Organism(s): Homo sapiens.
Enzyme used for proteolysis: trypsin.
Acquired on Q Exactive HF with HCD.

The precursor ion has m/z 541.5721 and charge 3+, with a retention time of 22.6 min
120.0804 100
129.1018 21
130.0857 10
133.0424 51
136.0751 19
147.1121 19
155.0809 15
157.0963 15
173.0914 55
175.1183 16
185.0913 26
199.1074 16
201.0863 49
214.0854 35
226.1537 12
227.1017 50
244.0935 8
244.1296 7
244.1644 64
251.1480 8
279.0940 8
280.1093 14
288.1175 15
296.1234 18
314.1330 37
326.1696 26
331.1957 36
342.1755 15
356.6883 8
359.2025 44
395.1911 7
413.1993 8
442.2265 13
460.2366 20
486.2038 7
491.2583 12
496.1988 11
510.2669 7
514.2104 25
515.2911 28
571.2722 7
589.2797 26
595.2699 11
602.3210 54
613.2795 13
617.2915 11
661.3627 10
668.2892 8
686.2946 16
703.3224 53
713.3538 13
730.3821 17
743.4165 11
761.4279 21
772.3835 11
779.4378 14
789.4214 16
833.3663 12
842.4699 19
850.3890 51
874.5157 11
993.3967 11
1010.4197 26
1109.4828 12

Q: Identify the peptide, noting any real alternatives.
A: AESPEVC[Carbamidomethyl]FNEESPK
Certainty: 0.99
Alternative assignments: none in contention

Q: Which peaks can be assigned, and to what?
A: y1 +K = 147.11 | y2 +P = 244.16 | y3 +S = 331.20 | y4 +E = 460.24 | y5 +E = 589.28 | y6 +N = 703.32 | y7 +F = 850.39 | y8 +C[Carbamidomethyl] = 1010.42 | y9 +V = 1109.48 | y11++ +PE = 668.29 | b2 +AE = 201.09 | b3 +S = 288.12 | b5 +PE = 514.21 | b6 +V = 613.28 | y1-H2O = 129.10 | y1-NH3 = 130.09 | y2-H2O = 226.15 | y3-H2O++ = 157.10 | y4-H2O = 442.23 | y5-H2O = 571.27 | y6-NH3 = 686.29 | y7-NH3 = 833.37 | y8-NH3 = 993.40 | b5-H2O = 496.20 | b6-H2O = 595.27 | a2 = 173.09 | internal-SP = 185.09 | internal-PE-CO = 199.11 | internal-PE = 227.10 | internal-NE = 244.09 | internal-ESP-H2O = 296.12 | internal-ESP = 314.13 | internal-PEV = 326.17 | internal-SPEV = 413.20 | immonium F = 120.08 | immonium C(cam) = 133.04